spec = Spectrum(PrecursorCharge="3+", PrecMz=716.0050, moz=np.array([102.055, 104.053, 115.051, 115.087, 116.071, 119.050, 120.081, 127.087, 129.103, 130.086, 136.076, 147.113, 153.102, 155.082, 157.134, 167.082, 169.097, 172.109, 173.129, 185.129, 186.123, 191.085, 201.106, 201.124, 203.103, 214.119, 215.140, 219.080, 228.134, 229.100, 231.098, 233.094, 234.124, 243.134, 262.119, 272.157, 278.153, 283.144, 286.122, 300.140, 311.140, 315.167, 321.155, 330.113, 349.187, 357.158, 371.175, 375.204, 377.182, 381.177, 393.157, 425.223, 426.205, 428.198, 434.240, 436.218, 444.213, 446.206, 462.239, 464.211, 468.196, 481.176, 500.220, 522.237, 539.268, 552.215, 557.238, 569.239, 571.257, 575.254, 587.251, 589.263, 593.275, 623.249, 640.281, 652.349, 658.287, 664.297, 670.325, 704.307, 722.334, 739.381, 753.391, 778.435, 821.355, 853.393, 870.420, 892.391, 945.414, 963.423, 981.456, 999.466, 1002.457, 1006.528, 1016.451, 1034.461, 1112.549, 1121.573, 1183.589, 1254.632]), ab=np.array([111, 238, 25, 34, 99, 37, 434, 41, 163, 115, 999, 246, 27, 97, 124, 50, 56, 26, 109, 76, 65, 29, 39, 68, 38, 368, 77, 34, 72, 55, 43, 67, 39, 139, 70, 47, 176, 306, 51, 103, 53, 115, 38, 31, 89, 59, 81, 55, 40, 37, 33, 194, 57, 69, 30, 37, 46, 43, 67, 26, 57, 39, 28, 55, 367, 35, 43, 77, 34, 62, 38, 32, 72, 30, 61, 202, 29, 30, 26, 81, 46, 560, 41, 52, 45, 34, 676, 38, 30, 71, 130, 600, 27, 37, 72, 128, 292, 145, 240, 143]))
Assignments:
- 136.076: Y immonium
- 870.420: y7
- 999.466: y8
- 739.381: y6
- 120.081: F immonium
- 214.119: b3
- 539.268: y4
- 1112.549: y9
- 147.113: y1
- 1183.589: y10
- 104.053: M immonium
- 652.349: y5
- 425.223: y3
- 278.153: y2
- 129.103: y1-H2O
- 1254.632: y11
- 243.134: LE internal
- 981.456: y8-H2O
- 1034.461: b11
- 157.134: AL-CO internal
- 315.167: SLN internal
- 130.086: y1-NH3
- 102.055: E immonium
- 173.129: SL-CO internal
- 300.140: PMA internal
- 155.082: GP internal
- 349.187: a4
- 371.175: PMAA internal
- 215.140: LE-CO internal
- 185.129: AL internal
- 228.134: LN internal
- 1016.451: b11-H2O
- 963.423: b10
- 262.119: NF internal
- 201.124: SL internal
- 462.239: SLNF internal
- 186.123: a3
- 357.158: GPMA internal
- 229.100: PM internal
- 375.204: LNF internal
- 522.237: y4-NH3
- 286.122: GPM internal
- 446.206: b5-H2O
- 231.098: SE(me) internal
- 127.087: GP-CO internal
- 377.182: b4
- 201.106: PM-CO internal
- 234.124: NF-CO internal
- 892.391: b9
- 203.103: SE(me)-CO internal
- 436.218: a5
- 219.080: MS internal
- 853.393: y7-NH3
- 393.157: NFM internal
- 589.263: b6-H2O
- 945.414: b10-H2O
- 664.297: b7
- 191.085: MS-CO internal
- 464.211: b5
- 115.051: b2
Rank 1: GGVYSE(me)GPMAALEMSLNFMK
Probability correct: 90%
Modified residues: methylation on E6; Monoisotopic mass: 2144.9945 Da; Error: -0.6 ppm; Matched intensity: 80%; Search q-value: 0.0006; Source protein: FMN-dependent NADH:quinone oxidoreductase 1 (azoR1, O35022); Protein's organism: Bacillus subtilis

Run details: The sample was sourced from Bacillus subtilis subsp. subtilis str. 168. Conditions of this sample: strain: 168. Digestion: trypsin. For these measurements the instrument was Q Exactive.